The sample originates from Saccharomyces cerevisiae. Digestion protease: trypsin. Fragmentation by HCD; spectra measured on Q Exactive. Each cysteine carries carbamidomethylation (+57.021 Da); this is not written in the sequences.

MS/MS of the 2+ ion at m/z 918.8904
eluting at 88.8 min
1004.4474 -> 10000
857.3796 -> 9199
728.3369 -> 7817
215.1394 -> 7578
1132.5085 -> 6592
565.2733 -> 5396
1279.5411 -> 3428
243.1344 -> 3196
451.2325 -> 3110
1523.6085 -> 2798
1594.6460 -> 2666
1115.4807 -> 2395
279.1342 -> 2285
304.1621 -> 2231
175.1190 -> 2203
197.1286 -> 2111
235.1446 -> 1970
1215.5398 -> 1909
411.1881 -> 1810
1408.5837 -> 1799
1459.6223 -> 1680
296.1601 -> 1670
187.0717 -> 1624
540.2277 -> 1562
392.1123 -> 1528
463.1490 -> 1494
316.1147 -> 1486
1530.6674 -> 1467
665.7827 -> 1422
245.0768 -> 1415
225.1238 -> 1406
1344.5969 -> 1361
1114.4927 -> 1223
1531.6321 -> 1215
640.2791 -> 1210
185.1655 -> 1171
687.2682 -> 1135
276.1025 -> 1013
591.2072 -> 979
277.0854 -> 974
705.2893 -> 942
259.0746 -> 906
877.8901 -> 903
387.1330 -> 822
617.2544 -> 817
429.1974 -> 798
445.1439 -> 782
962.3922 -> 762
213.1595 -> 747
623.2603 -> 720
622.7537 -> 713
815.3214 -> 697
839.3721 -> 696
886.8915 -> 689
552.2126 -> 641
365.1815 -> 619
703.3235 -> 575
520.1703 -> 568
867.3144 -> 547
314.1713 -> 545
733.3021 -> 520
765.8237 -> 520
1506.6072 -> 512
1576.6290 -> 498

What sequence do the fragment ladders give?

The precursor is at m/z 918.8904, its charge is 2+, and its neutral mass is 1835.766 Da.

From a start of water plus a proton (19.018), the y ions read from the C-terminal end:
y1 175.1190: +156.1012 = R
y2 304.1621: +129.0431 = E
y3 451.2325: +147.0704 = F
y4 565.2733: +114.0408 = N
y5 728.3369: +163.0636 = Y
y6 857.3796: +129.0427 = E
y7 1004.4474: +147.0678 = F
y8 1132.5085: +128.0611 = Q
y9 1279.5411: +147.0326 = M(+15.99)
y10 1408.5837: +129.0426 = E
y11 1523.6085: +115.0248 = D
y12 1594.6460: +71.0375 = A
Difference between MH+ and the last y ion: 242.13 = a gap (could be E + L/I, or K + N, in either order)

The b-ion series, read from the N-terminus, with a start of 1.007 (one proton):
b2 243.1344: +242.1271 = a gap (could be E + L/I, or K + N, in either order)
b3 314.1713: +71.0369 = A
b4 429.1974: +115.0261 = D

Sequence with mass gaps: (242.1271 Da)ADEM[Oxidation]QFEYNFER.

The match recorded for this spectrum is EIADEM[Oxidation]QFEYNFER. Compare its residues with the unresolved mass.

- EI: calculated 242.127, observed 242.1271
Its calculated mass is 1835.767 Da, and the precursor gives 1835.766.

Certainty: very high
Assignments:
y1	175.1190
int AD	187.0717
a2	215.1394
b2-18	225.1238
b2	243.1344
int DE	245.0768
int EM[Oxidation]-18	259.0746
int M[Oxidation]Q	276.1025
int EM[Oxidation]	277.0854
b3-18	296.1601
y2	304.1621
b3	314.1713
int ADE	316.1147
int DEM[Oxidation]	392.1123
b4-18	411.1881
b4	429.1974
y3	451.2325
int ADEM[Oxidation]	463.1490
int DEM[Oxidation]Q	520.1703
b5-18	540.2277
int EM[Oxidation]QF	552.2126
y4	565.2733
y9(2+)	640.2791
b6-18	687.2682
y5	728.3369
b7-18	815.3214
y6-18	839.3721
y6	857.3796
prec-64(2+)	886.8915
b8-18	962.3922
y7	1004.4474
y8-18	1114.4927
y8-17	1115.4807
y8	1132.5085
y9-64	1215.5398
y9	1279.5411
y10	1408.5837
y11-64	1459.6223
y11	1523.6085
y12-18	1576.6290
y12	1594.6460